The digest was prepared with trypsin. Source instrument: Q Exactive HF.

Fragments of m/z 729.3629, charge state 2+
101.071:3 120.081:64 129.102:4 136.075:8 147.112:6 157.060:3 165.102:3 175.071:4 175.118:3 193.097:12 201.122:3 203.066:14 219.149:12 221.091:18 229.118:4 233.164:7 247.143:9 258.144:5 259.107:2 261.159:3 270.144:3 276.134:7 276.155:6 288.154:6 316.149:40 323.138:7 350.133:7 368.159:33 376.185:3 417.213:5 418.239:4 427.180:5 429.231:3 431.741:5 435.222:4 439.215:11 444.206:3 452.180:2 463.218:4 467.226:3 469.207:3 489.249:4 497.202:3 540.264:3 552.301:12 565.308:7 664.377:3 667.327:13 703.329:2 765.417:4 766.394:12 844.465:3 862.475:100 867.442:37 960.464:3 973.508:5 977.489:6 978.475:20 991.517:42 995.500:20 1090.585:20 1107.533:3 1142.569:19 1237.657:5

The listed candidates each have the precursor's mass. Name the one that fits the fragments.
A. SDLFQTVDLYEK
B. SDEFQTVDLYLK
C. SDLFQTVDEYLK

Pick A, SDLFQTVDLYEK. Matched b and y ions: 12 for A, 2 for B and 10 for C.

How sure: 99%
Fragment ions: Q immonium (101.071) | F immonium (120.081) | y1-H2O (129.102) | Y immonium (136.075) | y1 (147.112) | a2 (175.071) | int. TV (201.122) | b2 (203.066) | int. DL (229.118) | int. LF-CO (233.164) | y2-H2O (258.144) | int. LF (261.159) | int. FQ (276.134) | y2 (276.155) | a3 (288.154) | b3 (316.149) | int. DLF (376.185) | int. TVDL (429.231) | a4 (435.222) | y3 (439.215) | int. QTVD (444.206) | b4 (463.218) | y8-H2O²⁺ (489.249) | y4 (552.301) | y5 (667.327) | y6 (766.394) | y7 (867.442) | y8-H2O (977.489) | y8-NH3 (978.475) | y8 (995.500) | y9 (1142.569)